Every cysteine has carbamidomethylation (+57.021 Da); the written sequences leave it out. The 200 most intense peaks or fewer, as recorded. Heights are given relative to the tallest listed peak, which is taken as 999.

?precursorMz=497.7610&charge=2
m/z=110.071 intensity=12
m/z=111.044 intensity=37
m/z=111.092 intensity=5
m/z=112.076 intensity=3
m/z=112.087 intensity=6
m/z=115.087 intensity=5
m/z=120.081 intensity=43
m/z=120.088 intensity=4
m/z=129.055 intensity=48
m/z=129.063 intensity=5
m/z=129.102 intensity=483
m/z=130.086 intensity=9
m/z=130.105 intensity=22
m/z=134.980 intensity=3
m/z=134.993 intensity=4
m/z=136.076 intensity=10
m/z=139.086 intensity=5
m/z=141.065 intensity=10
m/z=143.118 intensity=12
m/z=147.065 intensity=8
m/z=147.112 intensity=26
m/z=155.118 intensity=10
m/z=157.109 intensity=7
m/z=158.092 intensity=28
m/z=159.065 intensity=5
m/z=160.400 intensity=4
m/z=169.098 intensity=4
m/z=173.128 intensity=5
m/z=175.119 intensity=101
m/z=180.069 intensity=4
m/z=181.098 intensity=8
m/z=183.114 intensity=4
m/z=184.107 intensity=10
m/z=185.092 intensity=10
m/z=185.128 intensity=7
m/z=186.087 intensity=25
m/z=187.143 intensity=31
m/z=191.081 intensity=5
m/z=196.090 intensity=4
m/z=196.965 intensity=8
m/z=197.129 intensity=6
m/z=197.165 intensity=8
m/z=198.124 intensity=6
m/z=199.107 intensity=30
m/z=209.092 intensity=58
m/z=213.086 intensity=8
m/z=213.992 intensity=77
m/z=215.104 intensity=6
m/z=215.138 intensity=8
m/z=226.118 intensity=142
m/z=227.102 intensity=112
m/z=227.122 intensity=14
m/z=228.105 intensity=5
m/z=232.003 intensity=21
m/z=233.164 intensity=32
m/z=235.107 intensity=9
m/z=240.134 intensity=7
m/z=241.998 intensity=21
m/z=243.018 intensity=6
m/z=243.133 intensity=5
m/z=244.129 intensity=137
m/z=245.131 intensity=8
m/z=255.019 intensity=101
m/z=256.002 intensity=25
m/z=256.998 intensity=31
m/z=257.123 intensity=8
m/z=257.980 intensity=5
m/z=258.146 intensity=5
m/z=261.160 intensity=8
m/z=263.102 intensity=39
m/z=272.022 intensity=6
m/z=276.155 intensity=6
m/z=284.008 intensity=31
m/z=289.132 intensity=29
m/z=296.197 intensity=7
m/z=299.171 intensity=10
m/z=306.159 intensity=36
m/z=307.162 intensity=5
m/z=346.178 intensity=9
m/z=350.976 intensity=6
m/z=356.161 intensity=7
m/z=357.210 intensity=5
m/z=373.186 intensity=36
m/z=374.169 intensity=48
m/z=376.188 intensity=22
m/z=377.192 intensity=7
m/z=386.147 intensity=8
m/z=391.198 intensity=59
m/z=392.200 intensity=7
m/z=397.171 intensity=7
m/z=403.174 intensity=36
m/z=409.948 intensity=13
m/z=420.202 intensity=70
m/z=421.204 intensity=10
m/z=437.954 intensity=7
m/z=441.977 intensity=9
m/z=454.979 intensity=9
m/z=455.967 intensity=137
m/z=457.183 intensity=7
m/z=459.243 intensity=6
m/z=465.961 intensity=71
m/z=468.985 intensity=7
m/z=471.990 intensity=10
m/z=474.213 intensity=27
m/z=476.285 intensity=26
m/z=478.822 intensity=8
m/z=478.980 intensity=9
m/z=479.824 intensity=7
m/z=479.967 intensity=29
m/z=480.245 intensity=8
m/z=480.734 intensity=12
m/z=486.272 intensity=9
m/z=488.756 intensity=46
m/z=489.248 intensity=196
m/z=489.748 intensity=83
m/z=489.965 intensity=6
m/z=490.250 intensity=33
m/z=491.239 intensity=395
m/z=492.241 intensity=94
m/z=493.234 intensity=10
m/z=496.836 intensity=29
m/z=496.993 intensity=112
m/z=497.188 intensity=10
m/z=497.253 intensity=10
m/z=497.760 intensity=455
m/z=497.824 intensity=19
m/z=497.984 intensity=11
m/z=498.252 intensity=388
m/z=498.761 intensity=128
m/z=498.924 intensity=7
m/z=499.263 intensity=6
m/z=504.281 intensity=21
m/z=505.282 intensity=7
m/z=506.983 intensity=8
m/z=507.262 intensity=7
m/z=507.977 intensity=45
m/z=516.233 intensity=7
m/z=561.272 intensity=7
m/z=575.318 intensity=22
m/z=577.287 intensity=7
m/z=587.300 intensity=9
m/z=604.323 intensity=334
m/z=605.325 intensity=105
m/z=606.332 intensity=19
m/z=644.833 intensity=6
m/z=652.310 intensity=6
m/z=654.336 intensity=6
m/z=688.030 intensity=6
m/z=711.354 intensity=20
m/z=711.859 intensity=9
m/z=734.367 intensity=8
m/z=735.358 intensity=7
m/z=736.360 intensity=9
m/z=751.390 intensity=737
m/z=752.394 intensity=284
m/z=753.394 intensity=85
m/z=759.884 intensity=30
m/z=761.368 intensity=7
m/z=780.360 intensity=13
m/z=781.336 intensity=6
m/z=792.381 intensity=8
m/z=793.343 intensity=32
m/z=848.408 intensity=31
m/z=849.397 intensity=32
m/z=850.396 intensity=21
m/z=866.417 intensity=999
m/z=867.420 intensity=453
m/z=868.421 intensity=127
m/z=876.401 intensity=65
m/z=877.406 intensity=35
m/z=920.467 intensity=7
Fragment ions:
imm. R-NH3: 112.087
imm. F: 120.081
y1-H2O: 157.109
y1-NH3: 158.092
y1: 175.119
internal LA: 185.128
internal AN: 186.087
b2-H2O: 226.118
b2-NH3: 227.102
b2-H2O isotope: 227.122
b2-NH3 isotope: 228.105
internal FL-CO: 233.164
internal DF-CO: 235.107
b2: 244.129
b2 isotope: 245.131
internal FL: 261.160
internal DF: 263.102
y2-NH3: 289.132
internal LAN: 299.171
y2: 306.159
y2 isotope: 307.162
b3-H2O: 373.186
b3-NH3: 374.169
internal DFL: 376.188
internal DFL isotope: 377.192
b3: 391.198
b3 isotope: 392.200
y3-NH3: 403.174
y3: 420.202
y3 isotope: 421.204
y4-NH3: 474.213
a4: 476.285
b4-H2O: 486.272
parent-H2O++: 488.756
parent-NH3++: 489.248
parent-NH3++ isotope: 489.748
parent-NH3++ 2nd isotope: 490.250
y4: 491.239
y4 isotope: 492.241
parent++: 497.760
b4: 504.281
b4 isotope: 505.282
b5: 575.318
y5-NH3: 587.300
y5: 604.323
y5 isotope: 605.325
y5 2nd isotope: 606.332
y6-NH3: 734.367
y6: 751.390
y6 isotope: 752.394
y6 2nd isotope: 753.394
y7-H2O: 848.408
y7-NH3: 849.397
y7-NH3 isotope: 850.396
y7: 866.417
y7 isotope: 867.420
y7 2nd isotope: 868.421
Best candidate: KDFLANMR
Reliability: 0.99
Modifications: none
Chemical formula: C43H71N13O12S
Error: +0.9 ppm
Share of listed intensity explained: 67%
Source protein: Zinc finger protein 211 (ZNF211, Q13398)
Residues: 192-199
Precursor neutral mass: 993.507 Da

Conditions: Sample: Homo sapiens. Digestion: trypsin. Fragment ions were generated by HCD.